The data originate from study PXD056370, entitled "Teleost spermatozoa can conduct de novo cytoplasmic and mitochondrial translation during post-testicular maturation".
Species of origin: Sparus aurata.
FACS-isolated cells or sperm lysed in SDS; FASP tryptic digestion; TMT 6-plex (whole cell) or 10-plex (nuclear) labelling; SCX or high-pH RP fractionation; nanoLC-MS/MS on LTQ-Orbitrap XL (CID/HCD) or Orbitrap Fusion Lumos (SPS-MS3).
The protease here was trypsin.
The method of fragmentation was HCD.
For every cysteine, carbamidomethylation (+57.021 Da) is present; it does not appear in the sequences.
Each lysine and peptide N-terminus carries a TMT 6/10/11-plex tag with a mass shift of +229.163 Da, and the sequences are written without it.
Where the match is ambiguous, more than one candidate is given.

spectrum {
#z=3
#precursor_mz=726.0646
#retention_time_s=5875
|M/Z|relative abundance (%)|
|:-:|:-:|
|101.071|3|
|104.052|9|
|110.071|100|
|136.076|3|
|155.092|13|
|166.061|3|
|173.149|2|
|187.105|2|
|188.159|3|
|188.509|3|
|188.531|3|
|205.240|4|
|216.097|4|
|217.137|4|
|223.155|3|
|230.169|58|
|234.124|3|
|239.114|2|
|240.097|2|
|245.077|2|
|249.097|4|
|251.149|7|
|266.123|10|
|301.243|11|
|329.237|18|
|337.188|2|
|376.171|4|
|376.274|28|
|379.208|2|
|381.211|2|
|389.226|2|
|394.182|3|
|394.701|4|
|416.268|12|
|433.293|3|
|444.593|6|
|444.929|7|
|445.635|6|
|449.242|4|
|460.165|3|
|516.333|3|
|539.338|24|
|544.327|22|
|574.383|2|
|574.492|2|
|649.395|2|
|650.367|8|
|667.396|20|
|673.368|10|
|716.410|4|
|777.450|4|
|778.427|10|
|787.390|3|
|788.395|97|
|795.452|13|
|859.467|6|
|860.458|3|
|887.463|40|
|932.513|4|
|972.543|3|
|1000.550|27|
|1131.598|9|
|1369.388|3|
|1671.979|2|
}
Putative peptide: VSQEDVLMLHQQYK
Chance of being right: 99%
Chemical formula: C91[13C]8H160N22[15N]2O28S
Theoretical neutral mass: 2175.1764 Da
Cleavages seen: 12 of 13
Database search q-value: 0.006
Protein's organism: Sparus aurata
Order not shown by the fragments: M8-L9
Fragment annotation:
| m/z | ion |
|---|---|
| 110.07 | imm. H |
| 788.40 | b5 |
| 230.17 | tag ion |
| 887.46 | b6 |
| 376.27 | y1 |
| 1000.55 | b7 |
| 539.34 | y2 |
| 544.33 | b3 |
| 667.40 | y3 |
| 329.24 | b1 |
| 795.45 | y4 |
| 416.27 | b2 |
| 301.24 | a1 |
| 266.12 | internal HQ |
| 778.43 | y4-NH3 |
| 673.37 | b4 |
| 104.05 | imm. M |
| 650.37 | y3-NH3 |
| 251.15 | internal LH |
| 859.47 | a6 |
| 932.51 | y5 |
| 777.45 | y4-H2O |
| 216.10 | internal SQ |
| 223.16 | internal LH-CO |
| 516.33 | a3 |
| 136.08 | imm. Y |
| 972.54 | a7 |
| 860.46 | a6 13C |
| 101.07 | imm. Q |
| 460.17 | internal SQED |
| 394.18 | internal HQQ |
| 245.08 | internal ED |
| 379.21 | internal LHQ |